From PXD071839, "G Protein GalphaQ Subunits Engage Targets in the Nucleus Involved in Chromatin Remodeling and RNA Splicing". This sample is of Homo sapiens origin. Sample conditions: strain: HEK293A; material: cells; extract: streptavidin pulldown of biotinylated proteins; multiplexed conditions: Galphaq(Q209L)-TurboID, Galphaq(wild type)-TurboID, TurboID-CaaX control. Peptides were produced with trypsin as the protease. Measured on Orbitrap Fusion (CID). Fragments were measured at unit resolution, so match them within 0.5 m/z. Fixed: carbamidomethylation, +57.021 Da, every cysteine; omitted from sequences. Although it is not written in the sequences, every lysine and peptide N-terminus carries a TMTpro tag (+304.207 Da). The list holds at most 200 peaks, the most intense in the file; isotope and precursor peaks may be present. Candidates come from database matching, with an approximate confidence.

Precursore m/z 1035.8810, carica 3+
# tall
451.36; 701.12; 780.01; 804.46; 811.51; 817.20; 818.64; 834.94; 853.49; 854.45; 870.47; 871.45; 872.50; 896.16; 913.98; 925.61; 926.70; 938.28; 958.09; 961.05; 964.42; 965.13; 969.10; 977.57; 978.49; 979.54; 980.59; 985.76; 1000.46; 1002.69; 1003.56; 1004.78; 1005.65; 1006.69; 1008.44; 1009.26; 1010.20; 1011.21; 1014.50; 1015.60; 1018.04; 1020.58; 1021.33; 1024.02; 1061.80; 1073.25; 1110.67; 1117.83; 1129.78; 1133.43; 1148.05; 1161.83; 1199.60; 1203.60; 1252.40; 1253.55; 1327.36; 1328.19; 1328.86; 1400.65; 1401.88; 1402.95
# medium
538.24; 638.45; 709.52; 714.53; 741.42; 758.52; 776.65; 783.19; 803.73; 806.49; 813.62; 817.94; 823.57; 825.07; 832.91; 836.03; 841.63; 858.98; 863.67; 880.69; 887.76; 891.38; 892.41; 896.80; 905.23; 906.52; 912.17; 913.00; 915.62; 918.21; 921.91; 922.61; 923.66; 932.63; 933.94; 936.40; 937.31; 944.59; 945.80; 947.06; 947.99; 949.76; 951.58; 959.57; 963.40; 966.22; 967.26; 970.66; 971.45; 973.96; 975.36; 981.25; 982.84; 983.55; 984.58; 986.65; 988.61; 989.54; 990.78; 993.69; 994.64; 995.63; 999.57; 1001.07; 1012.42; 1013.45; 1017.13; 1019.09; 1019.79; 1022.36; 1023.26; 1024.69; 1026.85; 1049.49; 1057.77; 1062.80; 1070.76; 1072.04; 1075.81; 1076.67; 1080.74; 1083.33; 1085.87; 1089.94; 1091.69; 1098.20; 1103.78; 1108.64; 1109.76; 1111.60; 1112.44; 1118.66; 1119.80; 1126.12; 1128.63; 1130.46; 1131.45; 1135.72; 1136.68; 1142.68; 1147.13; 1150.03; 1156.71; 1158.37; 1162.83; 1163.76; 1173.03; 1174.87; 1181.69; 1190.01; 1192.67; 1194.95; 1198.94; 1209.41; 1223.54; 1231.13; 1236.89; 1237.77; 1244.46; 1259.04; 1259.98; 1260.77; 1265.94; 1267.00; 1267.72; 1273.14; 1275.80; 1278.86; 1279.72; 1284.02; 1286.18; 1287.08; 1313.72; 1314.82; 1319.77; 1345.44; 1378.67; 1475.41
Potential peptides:
#1 QETLQEEITSLQSSVQQYEEK | 90%
Mods: only the fixed ones; Molecular formula: C121[13C]14H219N29[15N]4O49; Matched intensity: 5%; Backbone bonds with an ion: 6 of 20; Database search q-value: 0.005; Protein's organism: Homo sapiens; Observed mass: 3104.621 Da; Residues whose order the peaks leave open: Q1-S13, S14-V15
Matched peaks:
y1	451.36
y3	709.52
y4	872.50
y5	1000.46
y6	1128.63
y8	1314.82
b17++	1117.83